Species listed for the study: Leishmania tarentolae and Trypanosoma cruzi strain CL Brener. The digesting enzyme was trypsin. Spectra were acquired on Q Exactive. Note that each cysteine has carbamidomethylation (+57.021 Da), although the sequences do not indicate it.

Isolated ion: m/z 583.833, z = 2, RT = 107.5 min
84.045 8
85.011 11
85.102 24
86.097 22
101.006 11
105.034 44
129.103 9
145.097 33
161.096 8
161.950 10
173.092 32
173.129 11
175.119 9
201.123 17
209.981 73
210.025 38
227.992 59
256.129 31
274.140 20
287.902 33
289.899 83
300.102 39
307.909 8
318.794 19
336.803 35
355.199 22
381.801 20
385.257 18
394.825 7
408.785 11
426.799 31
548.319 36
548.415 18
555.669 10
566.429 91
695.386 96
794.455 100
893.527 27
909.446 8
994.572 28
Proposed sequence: TATVVFYPLR (secure)
Mods: none
Elemental formula: C56H87N13O14
Theoretical neutral mass: 1165.6495 Da
Bond coverage: 7 of 9
Observed mass: 1165.651 Da
Order taken from the database: T1-A2, P8-L9
What each peak is: 86.097: imm L/I, 145.097: a2, 173.092: b2, 175.119: y1, 256.129: b3-H2O, 274.140: b3, 355.199: b4-H2O, 385.257: y3, 548.319: y4, 695.386: y5, 794.455: y6, 893.527: y7, 994.572: y8